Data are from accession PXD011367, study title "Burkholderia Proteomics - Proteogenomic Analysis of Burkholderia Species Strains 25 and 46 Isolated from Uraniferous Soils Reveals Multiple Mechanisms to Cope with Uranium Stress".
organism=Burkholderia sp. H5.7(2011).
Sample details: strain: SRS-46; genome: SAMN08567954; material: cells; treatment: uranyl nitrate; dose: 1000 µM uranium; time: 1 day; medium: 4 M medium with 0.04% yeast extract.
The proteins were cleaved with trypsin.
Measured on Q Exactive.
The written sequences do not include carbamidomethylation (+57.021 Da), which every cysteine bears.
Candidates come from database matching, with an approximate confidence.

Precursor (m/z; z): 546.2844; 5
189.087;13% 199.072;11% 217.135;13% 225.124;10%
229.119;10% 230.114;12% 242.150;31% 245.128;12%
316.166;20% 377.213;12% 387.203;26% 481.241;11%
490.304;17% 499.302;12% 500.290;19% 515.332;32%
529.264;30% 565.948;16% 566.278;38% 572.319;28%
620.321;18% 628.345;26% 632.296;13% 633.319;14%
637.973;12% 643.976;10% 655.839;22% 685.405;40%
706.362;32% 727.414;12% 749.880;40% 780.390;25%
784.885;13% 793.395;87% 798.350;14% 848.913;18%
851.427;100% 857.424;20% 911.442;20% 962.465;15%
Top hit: GKPFAALLDTQSSTAGRNNNGHITTR
Chance of being right: 0.90
Calculated monoisotopic mass: 2726.3848 Da | Bonds covered: 11 of 25 | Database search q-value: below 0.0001
Annotated peaks:
189.087;13%[internal-ST] 199.072;11%[unknown] 217.135;13%[internal-PF-CO] 225.124;10%[unknown]
229.119;10%[internal-LD] 230.114;12%[internal-TQ] 242.150;31%[unknown] 245.128;12%[internal-PF]
316.166;20%[internal-PFA] 377.213;12%[y3] 387.203;26%[internal-PFAA] 481.241;11%[unknown]
490.304;17%[y4] 499.302;12%[unknown] 500.290;19%[internal-PFAAL] 515.332;32%[unknown]
529.264;30%[y15+++] 565.948;16%[unknown] 566.278;38%[unknown] 572.319;28%[b6]
620.321;18%[y11++] 628.345;26%[unknown] 632.296;13%[unknown] 633.319;14%[unknown]
637.973;12%[unknown] 643.976;10%[y18+++] 655.839;22%[y12++] 685.405;40%[b7]
706.362;32%[y13++] 727.414;12%[unknown] 749.880;40%[y14++] 780.390;25%[unknown]
784.885;13%[y15-NH3++] 793.395;87%[y15++] 798.350;14%[unknown] 848.913;18%[y16-NH3++]
851.427;100%[unknown] 857.424;20%[y16++] 911.442;20%[unknown] 962.465;15%[unknown]